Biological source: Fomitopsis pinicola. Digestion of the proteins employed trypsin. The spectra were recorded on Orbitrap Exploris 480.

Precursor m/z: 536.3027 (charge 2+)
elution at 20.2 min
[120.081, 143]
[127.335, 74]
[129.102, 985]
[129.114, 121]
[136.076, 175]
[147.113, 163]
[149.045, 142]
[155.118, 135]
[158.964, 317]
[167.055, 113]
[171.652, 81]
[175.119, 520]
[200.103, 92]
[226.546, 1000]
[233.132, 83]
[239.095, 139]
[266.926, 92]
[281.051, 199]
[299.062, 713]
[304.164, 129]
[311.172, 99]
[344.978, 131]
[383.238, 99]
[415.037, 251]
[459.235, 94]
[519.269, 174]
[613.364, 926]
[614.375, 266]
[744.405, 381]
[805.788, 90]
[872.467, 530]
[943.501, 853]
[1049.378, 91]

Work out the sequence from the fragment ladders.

Precursor: m/z 536.3027; charge: 2+; neutral mass: 1070.591 Da.

y series read C-terminus first; origin at water plus a proton (19.018):
y1 175.119: +156.101 = R
y2 304.164: +129.045 = E
y? 613.364: +309.200 = a gap, left open
y? 744.405: +131.041 = M
y? 872.467: +128.062 = Q
y? 943.501: +71.034 = A
What is left from the last y ion to MH+: 128.10 = K

That gives KAQM{309.200}ER; these steps do not settle the rest.

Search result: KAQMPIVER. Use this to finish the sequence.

The gap of 309.200 is PIV, calculated 309.205.
Calculated mass 1070.591 Da; observed 1070.591 Da.

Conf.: secure, 99%
Fragment matches:
* 175.119 = y1 +R
* 304.164 = y2 +E
* 613.364 = y5 +PIV
* 744.405 = y6 +M
* 872.467 = y7 +Q
* 943.501 = y8 +A
* 459.235 = b4
* 311.172 = b3-NH3
* 129.114 = imm. R